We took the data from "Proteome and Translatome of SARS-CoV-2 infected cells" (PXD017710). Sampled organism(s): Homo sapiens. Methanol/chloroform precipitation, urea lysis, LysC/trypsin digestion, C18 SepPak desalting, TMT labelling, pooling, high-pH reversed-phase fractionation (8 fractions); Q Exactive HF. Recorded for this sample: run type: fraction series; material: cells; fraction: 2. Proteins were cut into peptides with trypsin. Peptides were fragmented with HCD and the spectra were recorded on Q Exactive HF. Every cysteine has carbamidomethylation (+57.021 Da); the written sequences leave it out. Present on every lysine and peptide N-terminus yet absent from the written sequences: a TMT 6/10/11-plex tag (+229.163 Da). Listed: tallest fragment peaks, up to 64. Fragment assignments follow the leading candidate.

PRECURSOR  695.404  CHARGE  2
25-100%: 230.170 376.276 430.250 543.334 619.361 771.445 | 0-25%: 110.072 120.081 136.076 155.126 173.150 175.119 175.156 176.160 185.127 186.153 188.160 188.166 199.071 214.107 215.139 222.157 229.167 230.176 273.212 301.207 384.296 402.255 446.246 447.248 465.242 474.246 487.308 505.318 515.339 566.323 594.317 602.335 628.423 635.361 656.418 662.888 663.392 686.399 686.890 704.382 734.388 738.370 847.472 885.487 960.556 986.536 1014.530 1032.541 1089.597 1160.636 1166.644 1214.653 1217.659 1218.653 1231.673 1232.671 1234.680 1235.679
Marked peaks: 230.170 = tag ion, 273.212 = a1, 301.207 = b1, 376.276 = y1, 402.255 = a2, 430.250 = b2, 487.308 = y2-H2O, 505.318 = y2, 515.339 = a3, 543.334 = b3, 602.335 = y3-NH3, 619.361 = y3, 628.423 = a4, 656.418 = b4, 686.399 = precursor-H2O 2+, 686.890 = precursor-NH3 2+, 734.388 = y4, 771.445 = b5, 847.472 = y5, 885.487 = b6, 960.556 = y6, 986.536 = a7, 1014.530 = b7, 1089.597 = y7
Rank 1: AELLDNEK
Conf.: 99%
Also possible: n/a
Molecular formula: C55[13C]8H106N12[15N]2O20
Explained intensity: 68%
Backbone bonds with an ion: 7 of 7
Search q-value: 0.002
Protein's organism: Homo sapiens